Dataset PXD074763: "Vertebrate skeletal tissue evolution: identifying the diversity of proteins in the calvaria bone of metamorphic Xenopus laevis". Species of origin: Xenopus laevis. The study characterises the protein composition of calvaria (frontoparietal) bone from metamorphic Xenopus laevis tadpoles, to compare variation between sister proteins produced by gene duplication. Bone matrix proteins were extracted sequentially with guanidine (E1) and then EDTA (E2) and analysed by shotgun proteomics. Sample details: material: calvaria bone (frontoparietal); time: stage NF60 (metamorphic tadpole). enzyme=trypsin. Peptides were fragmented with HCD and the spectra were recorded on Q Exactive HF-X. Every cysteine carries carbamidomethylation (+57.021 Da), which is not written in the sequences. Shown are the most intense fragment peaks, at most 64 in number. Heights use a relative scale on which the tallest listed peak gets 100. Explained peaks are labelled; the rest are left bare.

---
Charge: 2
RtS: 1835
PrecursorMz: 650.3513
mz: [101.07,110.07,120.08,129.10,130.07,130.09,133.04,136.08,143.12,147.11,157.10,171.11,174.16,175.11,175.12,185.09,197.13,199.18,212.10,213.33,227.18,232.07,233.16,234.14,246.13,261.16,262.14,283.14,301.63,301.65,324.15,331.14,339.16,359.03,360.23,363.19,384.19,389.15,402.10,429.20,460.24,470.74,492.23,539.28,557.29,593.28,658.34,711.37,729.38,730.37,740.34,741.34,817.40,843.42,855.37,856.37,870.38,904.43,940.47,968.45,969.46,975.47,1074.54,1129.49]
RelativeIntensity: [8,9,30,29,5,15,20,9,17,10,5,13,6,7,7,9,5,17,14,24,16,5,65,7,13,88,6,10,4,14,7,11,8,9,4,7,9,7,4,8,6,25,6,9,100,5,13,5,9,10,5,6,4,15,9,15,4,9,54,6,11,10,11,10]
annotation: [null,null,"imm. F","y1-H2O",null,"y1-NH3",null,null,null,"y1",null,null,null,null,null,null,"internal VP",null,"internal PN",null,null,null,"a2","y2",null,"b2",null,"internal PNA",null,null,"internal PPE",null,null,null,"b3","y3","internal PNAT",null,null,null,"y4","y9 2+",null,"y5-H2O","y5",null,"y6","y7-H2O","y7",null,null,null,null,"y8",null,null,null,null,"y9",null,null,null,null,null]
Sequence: FLVPNATPPESK - 99%
Monoisotopic mass: 1298.6871 Da
Error: +0.8 ppm
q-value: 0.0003
Neutral mass: 1298.688 Da